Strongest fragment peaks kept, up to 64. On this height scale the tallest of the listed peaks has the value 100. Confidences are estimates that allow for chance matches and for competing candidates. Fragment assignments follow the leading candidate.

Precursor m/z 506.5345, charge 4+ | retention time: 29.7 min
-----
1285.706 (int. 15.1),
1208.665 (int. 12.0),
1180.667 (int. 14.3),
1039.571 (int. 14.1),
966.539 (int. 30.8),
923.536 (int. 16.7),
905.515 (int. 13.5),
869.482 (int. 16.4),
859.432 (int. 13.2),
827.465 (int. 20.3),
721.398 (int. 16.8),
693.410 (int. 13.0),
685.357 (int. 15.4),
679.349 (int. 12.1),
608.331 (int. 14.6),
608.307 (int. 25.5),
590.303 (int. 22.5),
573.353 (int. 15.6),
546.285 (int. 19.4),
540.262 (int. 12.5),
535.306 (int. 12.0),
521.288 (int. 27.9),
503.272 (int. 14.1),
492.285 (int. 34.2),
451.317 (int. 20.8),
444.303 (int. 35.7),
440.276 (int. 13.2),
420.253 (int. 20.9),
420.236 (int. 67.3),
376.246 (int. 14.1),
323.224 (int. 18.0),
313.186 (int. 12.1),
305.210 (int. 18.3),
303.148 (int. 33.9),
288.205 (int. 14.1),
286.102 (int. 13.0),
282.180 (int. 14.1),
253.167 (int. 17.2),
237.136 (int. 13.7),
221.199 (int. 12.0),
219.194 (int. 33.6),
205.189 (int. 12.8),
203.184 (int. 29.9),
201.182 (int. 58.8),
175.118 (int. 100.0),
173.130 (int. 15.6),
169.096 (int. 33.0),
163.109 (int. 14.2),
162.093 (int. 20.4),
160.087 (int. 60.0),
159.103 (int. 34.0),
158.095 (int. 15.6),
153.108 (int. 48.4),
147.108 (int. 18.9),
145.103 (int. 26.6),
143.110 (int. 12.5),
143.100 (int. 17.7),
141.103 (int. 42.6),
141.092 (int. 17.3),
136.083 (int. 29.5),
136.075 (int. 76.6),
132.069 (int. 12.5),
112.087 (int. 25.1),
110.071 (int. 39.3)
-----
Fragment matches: 175.12 y1 | 444.30 y3 | 573.35 y4 | 492.29 y8++ | 535.31 y13+++ | 420.24 b1 | 521.29 b2 | 608.31 b3 | 721.40 b4 | 1208.67 b8 | 158.10 y1-NH3 | 685.36 y5-NH3 | 869.48 y7-NH3 | 966.54 y8-NH3 | 1285.71 y10-NH3 | 503.27 b2-H2O | 590.30 b3-H2O | 693.41 a4 | 1180.67 a8 | 282.18 internal-PAL | 540.26 internal-PALEE | 112.09 immonium R-NH3 | 136.08 immonium Y | 305.21 cleaved tag
Interpretation: [+304.2054]-DTSLYRPALEELRR [99%]
Calculated monoisotopic mass: 2022.1165 Da
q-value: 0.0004
Protein: 26S proteasome non-ATPase regulatory subunit 2 (Psmd2, Q8VDM4)
Position in protein: 67-80
Observed mass: 2022.109 Da

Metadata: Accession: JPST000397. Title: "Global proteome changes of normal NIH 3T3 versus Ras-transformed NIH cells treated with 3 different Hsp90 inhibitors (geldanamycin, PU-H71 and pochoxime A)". Sample source (organism): Mus musculus. Conditions of this sample: material: cultured fibroblast cells; time: 24 h treatment; medium: DMEM with 10% fetal bovine serum; mixed in run: normal NIH-3T3 and Ras-transformed NIH-3T3 cells treated with vehicle (DMSO), geldanamycin, PU-H71 or pochoxime A. Cleaved with trypsin. Instrument of acquisition: TripleTOF 5600.